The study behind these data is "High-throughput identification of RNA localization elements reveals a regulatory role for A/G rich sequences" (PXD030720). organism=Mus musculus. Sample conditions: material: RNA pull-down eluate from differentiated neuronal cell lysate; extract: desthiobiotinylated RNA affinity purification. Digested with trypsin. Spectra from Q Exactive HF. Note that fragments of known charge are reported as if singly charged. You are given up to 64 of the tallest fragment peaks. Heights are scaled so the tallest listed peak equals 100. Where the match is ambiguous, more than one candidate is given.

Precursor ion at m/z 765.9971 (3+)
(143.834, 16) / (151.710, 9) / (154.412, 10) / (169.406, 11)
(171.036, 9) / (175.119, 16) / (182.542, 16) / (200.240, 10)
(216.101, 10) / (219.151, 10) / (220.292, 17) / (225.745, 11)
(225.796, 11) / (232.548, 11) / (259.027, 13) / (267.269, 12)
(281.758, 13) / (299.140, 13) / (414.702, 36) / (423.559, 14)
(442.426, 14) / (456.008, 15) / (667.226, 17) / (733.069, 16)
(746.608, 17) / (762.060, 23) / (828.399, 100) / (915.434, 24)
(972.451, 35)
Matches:
  AEENNSGVESSGYGSPGPTWDR - low, 60%
Precursor neutral mass: 2294.969 Da
Fragment ions: 175.119 y1 | 414.702 y7 2+ | 828.399 y7 | 915.434 y8 | 972.451 y9